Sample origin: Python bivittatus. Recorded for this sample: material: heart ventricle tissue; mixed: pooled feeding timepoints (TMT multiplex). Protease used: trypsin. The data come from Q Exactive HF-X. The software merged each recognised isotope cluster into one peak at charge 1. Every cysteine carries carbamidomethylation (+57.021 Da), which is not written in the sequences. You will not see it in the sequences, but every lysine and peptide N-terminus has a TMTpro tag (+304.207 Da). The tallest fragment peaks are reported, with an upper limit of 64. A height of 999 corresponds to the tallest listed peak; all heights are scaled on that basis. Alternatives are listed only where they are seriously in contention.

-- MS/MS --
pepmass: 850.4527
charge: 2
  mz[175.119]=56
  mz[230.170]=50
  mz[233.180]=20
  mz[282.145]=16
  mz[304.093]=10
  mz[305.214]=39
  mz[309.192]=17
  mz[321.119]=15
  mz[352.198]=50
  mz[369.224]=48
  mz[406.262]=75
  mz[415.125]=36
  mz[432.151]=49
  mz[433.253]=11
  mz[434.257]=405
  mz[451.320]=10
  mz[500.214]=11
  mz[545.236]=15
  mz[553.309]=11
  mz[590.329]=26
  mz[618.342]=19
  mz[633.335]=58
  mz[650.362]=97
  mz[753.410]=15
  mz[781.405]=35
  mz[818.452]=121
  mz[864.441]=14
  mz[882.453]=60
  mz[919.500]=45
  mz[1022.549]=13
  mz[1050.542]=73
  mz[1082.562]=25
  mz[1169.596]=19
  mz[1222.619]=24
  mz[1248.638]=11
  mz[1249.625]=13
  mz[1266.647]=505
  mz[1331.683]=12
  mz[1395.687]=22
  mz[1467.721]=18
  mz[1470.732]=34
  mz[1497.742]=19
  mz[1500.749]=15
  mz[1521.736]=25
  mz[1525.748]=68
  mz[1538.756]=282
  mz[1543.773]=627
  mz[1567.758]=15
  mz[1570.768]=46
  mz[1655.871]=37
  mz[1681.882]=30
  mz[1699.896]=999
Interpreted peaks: 175.119 y1 +R; 369.224 y3 +PP; 553.309 y5 +PS; 650.362 y6 +P; 818.452 y8 +PA; 919.500 y9 +T; 1082.562 y10 +Y; 1169.596 y11 +S; 1266.647 y12 +P; 434.257 b1 +E; 618.342 b3 +PS; 781.405 b4 +Y; 882.453 b5 +T; 1050.542 b7 +PA; 1331.683 b10 +PPS; 352.198 y3-NH3; 633.335 y6-NH3; 1248.638 y12-H2O; 1249.625 y12-NH3; 864.441 b5-H2O; 406.262 a1; 753.410 a4; 1022.549 a7; 1699.896 precursor; 282.145 internal PPS; 305.214 whole tag
Best candidate: EPSYTPAPPSPPR
Assignment confidence: near certain
Modified residues: only the fixed ones
Molecular formula: C71[13C]7H119N17[15N]2O23
Mass error: +0.4 ppm
Matched intensity: 65%
From protein: Titin (TTN, A0A9F5I8Y1)
Organism: Python bivittatus